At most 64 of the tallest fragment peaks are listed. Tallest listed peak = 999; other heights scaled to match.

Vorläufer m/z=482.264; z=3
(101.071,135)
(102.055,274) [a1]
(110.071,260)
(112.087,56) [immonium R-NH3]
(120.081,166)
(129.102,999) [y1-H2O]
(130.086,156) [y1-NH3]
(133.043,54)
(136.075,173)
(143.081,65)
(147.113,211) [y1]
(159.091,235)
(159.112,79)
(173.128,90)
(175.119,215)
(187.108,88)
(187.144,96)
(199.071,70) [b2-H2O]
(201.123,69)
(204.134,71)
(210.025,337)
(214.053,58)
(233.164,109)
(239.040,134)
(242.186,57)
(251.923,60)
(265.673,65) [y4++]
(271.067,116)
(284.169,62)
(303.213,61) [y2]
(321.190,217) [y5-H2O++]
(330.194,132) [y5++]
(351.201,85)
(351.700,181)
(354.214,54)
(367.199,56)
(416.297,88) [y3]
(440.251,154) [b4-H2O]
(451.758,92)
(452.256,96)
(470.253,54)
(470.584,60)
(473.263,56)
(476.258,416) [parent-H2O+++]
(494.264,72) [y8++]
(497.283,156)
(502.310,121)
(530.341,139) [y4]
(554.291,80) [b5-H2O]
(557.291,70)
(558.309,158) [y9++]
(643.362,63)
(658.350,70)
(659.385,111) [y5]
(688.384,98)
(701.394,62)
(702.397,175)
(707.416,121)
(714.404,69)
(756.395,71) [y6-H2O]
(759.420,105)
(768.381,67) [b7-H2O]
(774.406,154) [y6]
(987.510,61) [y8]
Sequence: ESLKNVDENIRK, probability 99%
Elemental formula: C60H105N19O22
Explained intensity: 45%
Backbone bonds with an ion: 8 of 11
Order taken from the database: E1-L3, N5-V6
Likely also present: KAEEVQAWAQRK [z=3] - y4 502.310, b5 557.291, y5 688.384, y6 759.420

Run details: The study's record names Homo sapiens and Mus musculus. Digestion was done with trypsin. MS/MS acquired on Q Exactive.